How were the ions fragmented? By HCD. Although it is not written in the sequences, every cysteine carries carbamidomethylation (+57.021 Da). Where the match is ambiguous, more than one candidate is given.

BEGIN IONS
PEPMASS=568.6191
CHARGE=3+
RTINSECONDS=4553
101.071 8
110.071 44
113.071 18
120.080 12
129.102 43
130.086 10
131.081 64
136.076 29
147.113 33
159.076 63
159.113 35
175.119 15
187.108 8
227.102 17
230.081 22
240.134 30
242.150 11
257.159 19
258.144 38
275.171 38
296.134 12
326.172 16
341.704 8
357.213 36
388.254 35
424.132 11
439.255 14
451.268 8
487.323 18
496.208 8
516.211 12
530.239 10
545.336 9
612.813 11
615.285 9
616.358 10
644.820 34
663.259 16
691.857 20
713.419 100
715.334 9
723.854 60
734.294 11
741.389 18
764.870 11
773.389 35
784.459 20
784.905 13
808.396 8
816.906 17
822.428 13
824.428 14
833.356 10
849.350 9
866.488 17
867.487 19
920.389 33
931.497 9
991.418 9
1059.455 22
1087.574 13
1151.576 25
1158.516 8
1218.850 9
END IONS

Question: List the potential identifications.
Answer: ASVGTHGYM(+15.99)APEVLQK (prob. 99%)

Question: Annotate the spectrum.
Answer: 147.113 -> y1 | 275.171 -> y2 | 388.254 -> y3 | 487.323 -> y4 | 713.419 -> y6 | 357.213 -> y6²⁺ | 784.459 -> y7 | 931.497 -> y8 | 1151.576 -> y10 | 644.820 -> y11²⁺ | 723.854 -> y13²⁺ | 773.389 -> y14²⁺ | 816.906 -> y15²⁺ | 159.076 -> b2 | 258.144 -> b3 | 920.389 -> b9 | 715.334 -> b14²⁺ | 129.102 -> y1-H2O | 130.086 -> y1-NH3 | 257.159 -> y2-H2O | 867.487 -> y8-CH4SO | 1087.574 -> y10-CH4SO | 691.857 -> y13-CH4SO²⁺ | 741.389 -> y14-CH4SO²⁺ | 764.870 -> y14-NH3²⁺ | 784.905 -> y15-CH4SO²⁺ | 808.396 -> y15-NH3²⁺ | 240.134 -> b3-H2O | 131.081 -> a2 | 159.113 -> internal SV-CO | 187.108 -> internal SV | 227.102 -> internal PE | 242.150 -> internal LQ | 296.134 -> internal GTH | 326.172 -> internal PEV | 439.255 -> internal PEVL | 101.071 -> immonium Q | 110.071 -> immonium H | 136.076 -> immonium Y